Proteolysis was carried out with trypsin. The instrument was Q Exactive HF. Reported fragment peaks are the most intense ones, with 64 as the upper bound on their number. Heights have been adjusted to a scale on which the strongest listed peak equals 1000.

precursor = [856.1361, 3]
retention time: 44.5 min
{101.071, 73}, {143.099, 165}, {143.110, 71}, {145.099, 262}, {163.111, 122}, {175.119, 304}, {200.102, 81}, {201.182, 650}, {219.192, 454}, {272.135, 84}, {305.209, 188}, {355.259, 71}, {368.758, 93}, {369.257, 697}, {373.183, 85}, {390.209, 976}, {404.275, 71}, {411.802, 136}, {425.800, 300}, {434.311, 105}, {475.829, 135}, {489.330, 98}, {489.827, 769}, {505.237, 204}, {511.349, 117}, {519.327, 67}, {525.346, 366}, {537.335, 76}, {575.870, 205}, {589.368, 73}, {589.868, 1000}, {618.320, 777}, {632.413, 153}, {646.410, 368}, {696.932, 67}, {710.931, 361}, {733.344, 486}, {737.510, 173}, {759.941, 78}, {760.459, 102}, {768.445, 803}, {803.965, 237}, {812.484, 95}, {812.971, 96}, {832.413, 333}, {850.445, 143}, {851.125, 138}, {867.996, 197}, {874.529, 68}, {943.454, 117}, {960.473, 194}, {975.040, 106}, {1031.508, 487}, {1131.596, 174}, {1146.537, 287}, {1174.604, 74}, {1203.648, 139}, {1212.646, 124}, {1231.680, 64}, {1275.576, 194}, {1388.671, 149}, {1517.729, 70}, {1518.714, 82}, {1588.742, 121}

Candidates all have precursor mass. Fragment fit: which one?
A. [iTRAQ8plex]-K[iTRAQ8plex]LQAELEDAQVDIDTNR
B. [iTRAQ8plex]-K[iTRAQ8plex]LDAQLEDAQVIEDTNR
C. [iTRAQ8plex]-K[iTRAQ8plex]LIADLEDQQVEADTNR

Option A. The counts of b and y ions that match are 24 for A, 6 for B and 6 for C.

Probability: 0.99
Fragment matches: {"immonium Q": 101.071, "y1": 175.119, "internal-QA": 200.102, "y2-NH3": 272.135, "b1 2+": 369.257, "y3-NH3": 373.183, "y3": 390.209, "b2 2+": 425.800, "b3 2+": 489.827, "y4": 505.237, "b4 2+": 525.346, "b5 2+": 589.868, "y5": 618.320, "b6 2+": 646.410, "b7 2+": 710.931, "y6": 733.344, "b1": 737.510, "b8 2+": 768.445, "b9 2+": 803.965, "y7": 832.413, "b10 2+": 867.996, "y8-NH3": 943.454, "y8": 960.473, "b12 2+": 975.040, "y9": 1031.508, "y10": 1146.537, "y11": 1275.576, "y12": 1388.671, "y14": 1588.742}